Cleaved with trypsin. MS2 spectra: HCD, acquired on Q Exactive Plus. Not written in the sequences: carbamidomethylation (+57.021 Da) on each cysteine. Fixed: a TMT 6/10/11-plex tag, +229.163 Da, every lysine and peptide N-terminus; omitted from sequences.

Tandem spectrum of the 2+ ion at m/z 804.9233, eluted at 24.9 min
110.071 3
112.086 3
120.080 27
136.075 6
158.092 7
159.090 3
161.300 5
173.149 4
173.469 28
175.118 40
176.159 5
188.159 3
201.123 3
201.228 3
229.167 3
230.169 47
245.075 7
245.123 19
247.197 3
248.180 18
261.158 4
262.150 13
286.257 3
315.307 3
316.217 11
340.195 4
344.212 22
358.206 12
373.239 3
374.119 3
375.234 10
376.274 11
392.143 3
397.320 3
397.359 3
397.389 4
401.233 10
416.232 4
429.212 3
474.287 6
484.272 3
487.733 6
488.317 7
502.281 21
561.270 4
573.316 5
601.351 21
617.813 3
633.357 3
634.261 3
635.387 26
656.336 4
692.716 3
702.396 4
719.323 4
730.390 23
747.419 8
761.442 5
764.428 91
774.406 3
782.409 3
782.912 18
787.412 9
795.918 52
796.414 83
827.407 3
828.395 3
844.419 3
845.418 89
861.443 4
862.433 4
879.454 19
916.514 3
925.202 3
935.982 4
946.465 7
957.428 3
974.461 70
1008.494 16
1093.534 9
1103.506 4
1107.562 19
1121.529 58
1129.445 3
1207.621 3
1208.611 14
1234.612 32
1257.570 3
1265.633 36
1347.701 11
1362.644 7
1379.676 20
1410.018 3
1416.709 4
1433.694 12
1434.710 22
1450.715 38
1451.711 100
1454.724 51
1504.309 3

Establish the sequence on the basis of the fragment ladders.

The uncharged mass of the precursor at m/z 804.9233 (2+) is 1607.832 Da.

Take water plus a proton (19.018) as the start and read the y series from the C-terminus:
y1 175.118: +156.100 = R
y2 262.150: +87.032 = S
y3 375.234: +113.084 = L/I
y4 488.317: +113.083 = L/I
y5 635.387: +147.070 = F
y6 764.428: +129.041 = E
y7 879.454: +115.026 = D
y8 1008.494: +129.040 = E
y9 1107.562: +99.068 = V
y10 1208.611: +101.049 = T
y11 1265.633: +57.022 = G
From the last y ion to the intact peptide (MH+): 343.21 = N with the terminal +229.16

b ladder (N-terminus first), start = proton (1.007):
b1 344.212: +343.205 = N with the terminal +229.16
b2 401.233: +57.021 = G
b3 502.281: +101.048 = T
b4 601.351: +99.070 = V
b5 730.390: +129.039 = E
b6 845.418: +115.028 = D
b7 974.461: +129.043 = E
b8 1121.529: +147.068 = F
b9 1234.612: +113.083 = L/I
b10 1347.701: +113.089 = L/I
Subtract the last b ion from the whole peptide (MH+, less water): 243.13 = possibly R + S

The peptide assignment is NGTVEDEFLLSR, for which the calculated mass is 1607.836 Da. Note that the steps do not separate L from I.

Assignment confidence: 99%
Ions assigned: [(764.428, "y6"), (845.418, "b6"), (796.414, "precursor-NH3^2+"), (974.461, "b7"), (1121.529, "b8"), (795.918, "precursor-H2O^2+"), (230.169, "cleaved tag"), (175.118, "y1"), (1265.633, "y11"), (1234.612, "b9"), (120.080, "F immonium"), (635.387, "y5"), (730.390, "b5"), (344.212, "b1"), (502.281, "b3"), (601.351, "b4"), (879.454, "y7"), (1107.562, "y9"), (245.123, "y2-NH3"), (1008.494, "y8"), (1208.611, "y10"), (262.150, "y2"), (358.206, "y3-NH3"), (316.217, "a1"), (1347.701, "b10"), (401.233, "b2"), (375.234, "y3"), (1093.534, "a8"), (488.317, "y4"), (245.075, "internal ED"), (158.092, "y1-NH3"), (946.465, "a7"), (474.287, "a3"), (1416.709, "b11-H2O"), (861.443, "y7-H2O"), (702.396, "a5"), (261.158, "internal FL"), (862.433, "y7-NH3"), (827.407, "b6-H2O"), (484.272, "b3-H2O"), (373.239, "a2"), (201.123, "internal TV"), (374.119, "internal EDE"), (957.428, "b7-NH3"), (828.395, "b6-NH3"), (112.086, "R-NH3 immonium"), (392.143, "internal DEF")]